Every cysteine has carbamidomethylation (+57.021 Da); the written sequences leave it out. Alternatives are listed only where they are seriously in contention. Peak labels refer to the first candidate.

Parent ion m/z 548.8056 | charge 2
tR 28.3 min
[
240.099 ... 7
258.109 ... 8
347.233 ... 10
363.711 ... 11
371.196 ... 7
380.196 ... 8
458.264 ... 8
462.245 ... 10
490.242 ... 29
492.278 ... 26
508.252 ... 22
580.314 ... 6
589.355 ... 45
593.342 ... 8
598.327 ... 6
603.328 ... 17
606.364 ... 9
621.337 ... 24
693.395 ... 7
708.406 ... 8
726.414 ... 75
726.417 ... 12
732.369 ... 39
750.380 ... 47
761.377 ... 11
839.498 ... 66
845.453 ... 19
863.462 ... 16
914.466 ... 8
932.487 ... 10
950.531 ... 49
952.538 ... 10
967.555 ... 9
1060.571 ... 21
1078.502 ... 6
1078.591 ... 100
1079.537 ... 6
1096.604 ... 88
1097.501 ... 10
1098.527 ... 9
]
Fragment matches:
347.233 → y3
589.355 → y5
726.414 → y6
363.711 → y6++
839.498 → y7
967.555 → y8
258.109 → b2
371.196 → b3
508.252 → b4
621.337 → b5
750.380 → b6
458.264 → y4-H2O
708.406 → y6-H2O
950.531 → y8-NH3
240.099 → b2-H2O
490.242 → b4-H2O
603.328 → b5-H2O
732.369 → b6-H2O
932.487 → b8-H2O
593.342 → a5
1096.604 → precursor
380.196 → int. HIE
Possible peptides:
* EQIHIEVTK, probability 0.99
Mods: none
Monoisotopic mass: 1095.5924 Da
Precursor mass error: +3.8 ppm
Bond coverage: 6 of 8
Measured neutral mass: 1095.597 Da

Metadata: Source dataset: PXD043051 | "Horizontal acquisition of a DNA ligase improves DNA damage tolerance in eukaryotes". The sample comes from Adineta vaga. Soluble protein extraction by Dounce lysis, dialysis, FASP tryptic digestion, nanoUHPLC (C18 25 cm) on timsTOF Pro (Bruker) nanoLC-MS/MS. Protein digestion was performed with trypsin. Instrument of acquisition: timsTOF Pro.